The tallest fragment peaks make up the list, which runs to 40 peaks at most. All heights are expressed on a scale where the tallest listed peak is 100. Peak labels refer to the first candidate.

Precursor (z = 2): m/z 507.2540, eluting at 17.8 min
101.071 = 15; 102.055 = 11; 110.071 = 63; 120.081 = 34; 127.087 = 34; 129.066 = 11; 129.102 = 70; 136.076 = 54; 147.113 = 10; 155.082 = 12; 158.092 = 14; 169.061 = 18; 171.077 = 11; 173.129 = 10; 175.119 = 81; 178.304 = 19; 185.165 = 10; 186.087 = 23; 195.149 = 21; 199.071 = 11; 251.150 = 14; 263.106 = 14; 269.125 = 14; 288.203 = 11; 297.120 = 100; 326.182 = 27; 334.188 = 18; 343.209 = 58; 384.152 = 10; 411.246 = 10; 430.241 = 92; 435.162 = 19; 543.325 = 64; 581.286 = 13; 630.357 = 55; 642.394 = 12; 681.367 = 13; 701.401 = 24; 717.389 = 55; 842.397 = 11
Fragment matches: y1 at 175.119, y3 at 343.209, y4 at 430.241, y5 at 543.325, y6 at 630.357, y7 at 717.389, b2 at 169.061, b3 at 297.120, b4 at 384.152, y1-NH3 at 158.092, y3-NH3 at 326.182, a3 at 269.125, internal GQ at 186.087, imm Q at 101.071
Interpretation: [Gln->pyro-Glu]-QGQSSLSPAR (99%)
Calculated mass: 1012.4938 Da
Intensity explained: 54%
Cleavages seen: 7 of 9
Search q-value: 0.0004
Protein's organism: Scylla paramamosain
Observed mass: 1012.493 Da
Order not fixed by the main ion series: Q1-G2, P8-A9

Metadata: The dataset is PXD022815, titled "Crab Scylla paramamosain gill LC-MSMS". Material from Scylla paramamosain was analysed. The digest was prepared with trypsin. Fragment spectra were generated by HCD and measured on Orbitrap Fusion Lumos.